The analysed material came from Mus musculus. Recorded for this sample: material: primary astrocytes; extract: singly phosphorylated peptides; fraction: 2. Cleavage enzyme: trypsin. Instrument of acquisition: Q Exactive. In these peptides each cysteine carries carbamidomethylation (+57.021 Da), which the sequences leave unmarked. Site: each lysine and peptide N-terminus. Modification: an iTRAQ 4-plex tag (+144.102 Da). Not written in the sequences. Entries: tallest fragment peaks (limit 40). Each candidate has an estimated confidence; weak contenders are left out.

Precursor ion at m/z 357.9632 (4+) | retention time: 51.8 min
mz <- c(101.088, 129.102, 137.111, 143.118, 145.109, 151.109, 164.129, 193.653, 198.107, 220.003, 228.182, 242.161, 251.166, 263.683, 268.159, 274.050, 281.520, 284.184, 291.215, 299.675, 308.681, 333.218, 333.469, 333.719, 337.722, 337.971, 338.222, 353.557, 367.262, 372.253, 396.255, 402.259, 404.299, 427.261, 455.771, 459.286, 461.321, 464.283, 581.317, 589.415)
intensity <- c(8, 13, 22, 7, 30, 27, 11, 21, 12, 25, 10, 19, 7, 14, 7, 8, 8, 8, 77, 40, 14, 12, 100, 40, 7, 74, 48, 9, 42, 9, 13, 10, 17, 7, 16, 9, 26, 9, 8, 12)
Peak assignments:
* 333.469 = p-H3PO4++++
* 291.215 = y1+
* 367.262 = y4++
* 333.719 = p-H3PO4++++ iso1
* 299.675 = b4-H3PO4++
* 145.109 = cleaved tag
* 151.109 = b1++
* 461.321 = y3+
* 242.161 = b3-H3PO4++
* 404.299 = y2+
* 464.283 = b6-H3PO4++
* 459.286 = y6-H3PO4++
Suggested sequence: RLS[+79.9663]DKGLK
Assignment confidence: 0.99
Modifications: phosphorylation on S3; Precursor error: +0.7 ppm; Bond coverage: 5 of 7; Protein match: Heterogeneous nuclear ribonucleoprotein U (Hnrnpu, Q8VEK3)